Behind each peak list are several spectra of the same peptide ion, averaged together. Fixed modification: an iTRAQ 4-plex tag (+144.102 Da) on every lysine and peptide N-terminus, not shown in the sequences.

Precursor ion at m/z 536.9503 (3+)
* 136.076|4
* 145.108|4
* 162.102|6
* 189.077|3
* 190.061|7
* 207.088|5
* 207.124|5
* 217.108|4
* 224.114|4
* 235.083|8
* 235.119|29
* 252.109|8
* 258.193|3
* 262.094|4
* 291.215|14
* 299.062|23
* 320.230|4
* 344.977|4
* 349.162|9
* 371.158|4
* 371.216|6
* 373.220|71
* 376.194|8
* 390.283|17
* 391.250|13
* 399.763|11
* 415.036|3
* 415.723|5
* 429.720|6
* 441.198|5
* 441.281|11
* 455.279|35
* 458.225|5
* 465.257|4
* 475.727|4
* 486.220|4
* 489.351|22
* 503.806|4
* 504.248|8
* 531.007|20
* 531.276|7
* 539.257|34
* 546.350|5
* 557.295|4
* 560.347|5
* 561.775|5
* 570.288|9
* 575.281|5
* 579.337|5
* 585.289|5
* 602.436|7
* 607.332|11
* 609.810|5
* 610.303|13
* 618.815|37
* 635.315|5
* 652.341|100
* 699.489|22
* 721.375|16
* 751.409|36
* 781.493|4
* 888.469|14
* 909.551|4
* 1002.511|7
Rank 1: LDPHNHVLYSNR
How sure: high, 99%
Other contenders: none close
Modifications: only the fixed ones; Formula: C68[13C]3H109N22[15N]O20; Calculated monoisotopic mass: 1607.8290 Da; Explained intensity: 60%; Bonds covered: 9 of 11; Order taken from the database: S10-R12
Marked peaks:
* 136.076|4 (imm. Y)
* 145.108|4 (cleaved tag)
* 162.102|6 (unassigned)
* 189.077|3 (unassigned)
* 190.061|7 (unassigned)
* 207.088|5 (unassigned)
* 207.124|5 (int PH-28)
* 217.108|4 (unassigned)
* 224.114|4 (int HN-28)
* 235.083|8 (unassigned)
* 235.119|29 (int PH)
* 252.109|8 (int HN)
* 258.193|3 (b1)
* 262.094|4 (unassigned)
* 291.215|14 (unassigned)
* 299.062|23 (unassigned)
* 320.230|4 (unassigned)
* 344.977|4 (unassigned)
* 349.162|9 (int PHN)
* 371.158|4 (unassigned)
* 371.216|6 (unassigned)
* 373.220|71 (b2)
* 376.194|8 (y3)
* 390.283|17 (unassigned)
* 391.250|13 (unassigned)
* 399.763|11 (unassigned)
* 415.036|3 (unassigned)
* 415.723|5 (unassigned)
* 429.720|6 (b6^2)
* 441.198|5 (unassigned)
* 441.281|11 (unassigned)
* 455.279|35 (unassigned)
* 458.225|5 (unassigned)
* 465.257|4 (unassigned)
* 475.727|4 (unassigned)
* 486.220|4 (int PHNH)
* 489.351|22 (unassigned)
* 503.806|4 (unassigned)
* 504.248|8 (unassigned)
* 531.007|20 (unassigned)
* 531.276|7 (parent-17^3)
* 539.257|34 (y4)
* 546.350|5 (unassigned)
* 557.295|4 (unassigned)
* 560.347|5 (unassigned)
* 561.775|5 (y9-17^2)
* 570.288|9 (y9^2)
* 575.281|5 (unassigned)
* 579.337|5 (a4)
* 585.289|5 (int PHNHV)
* 602.436|7 (unassigned)
* 607.332|11 (b4)
* 609.810|5 (y10-18^2)
* 610.303|13 (y10-17^2)
* 618.815|37 (y10^2)
* 635.315|5 (y5-17)
* 652.341|100 (y5)
* 699.489|22 (unassigned)
* 721.375|16 (b5)
* 751.409|36 (y6)
* 781.493|4 (unassigned)
* 888.469|14 (y7)
* 909.551|4 (unassigned)
* 1002.511|7 (y8)

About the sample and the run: The sample is from Plasmodium falciparum. For these spectra the fragmentation method was HCD.